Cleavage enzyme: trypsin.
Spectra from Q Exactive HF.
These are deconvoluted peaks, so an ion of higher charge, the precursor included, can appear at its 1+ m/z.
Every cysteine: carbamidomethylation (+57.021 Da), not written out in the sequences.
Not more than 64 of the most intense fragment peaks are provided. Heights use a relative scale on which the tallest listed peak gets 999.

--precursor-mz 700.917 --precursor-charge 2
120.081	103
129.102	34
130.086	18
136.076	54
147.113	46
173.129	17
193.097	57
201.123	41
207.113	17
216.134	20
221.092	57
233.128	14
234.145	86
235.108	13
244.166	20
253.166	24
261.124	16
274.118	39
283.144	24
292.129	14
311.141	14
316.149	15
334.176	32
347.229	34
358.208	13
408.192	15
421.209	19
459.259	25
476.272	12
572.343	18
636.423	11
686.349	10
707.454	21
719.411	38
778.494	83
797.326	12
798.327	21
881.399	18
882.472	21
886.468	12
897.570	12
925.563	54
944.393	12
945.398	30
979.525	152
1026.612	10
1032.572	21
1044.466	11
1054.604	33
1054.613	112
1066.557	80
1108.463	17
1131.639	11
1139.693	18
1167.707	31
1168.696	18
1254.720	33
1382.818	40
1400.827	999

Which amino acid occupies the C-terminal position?
Lysine, symbol K.

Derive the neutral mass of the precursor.
Neutral mass = 2 × (m/z − 1.00728) = 1399.819 Da.

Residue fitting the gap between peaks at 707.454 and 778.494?
Observed 71.040, residue mass 71.037, matched to alanine (A).

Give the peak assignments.
- 147.113: y1+ +K
- 234.145: y2+ +S
- 347.229: y3+ +L
- 476.272: y4+ +E
- 1032.572: y10+
- 1131.639: y11+ +V
- 636.423: b6+
- 707.454: b7+ +A
- 778.494: b8+ +A
- 925.563: b9+ +F
- 1054.604: b10+ +E
- 1254.720: b12+ +LS
- 129.102: y1-H2O+
- 130.086: y1-NH3+
- 216.134: y2-H2O+
- 459.259: y9-H2O++
- 253.166: b2-NH3+
- 897.570: a9+
- 1026.612: a10+
- 1400.827: prec+
- 120.081: immonium F

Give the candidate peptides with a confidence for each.
IRVPGIAAFELSK
P(correct): 99%
Alternative assignments: none found

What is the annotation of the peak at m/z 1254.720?
m/z 1254.720 is identified as b12+, representing the first 12 residues (IRVPGIAAFELS), charge 1+.

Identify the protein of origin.
Eukaryotic translation initiation factor 2A (At1g73180, Q9CAT3), residues 165 to 177 (shared; other genes: 2).

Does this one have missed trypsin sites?
1: after R2.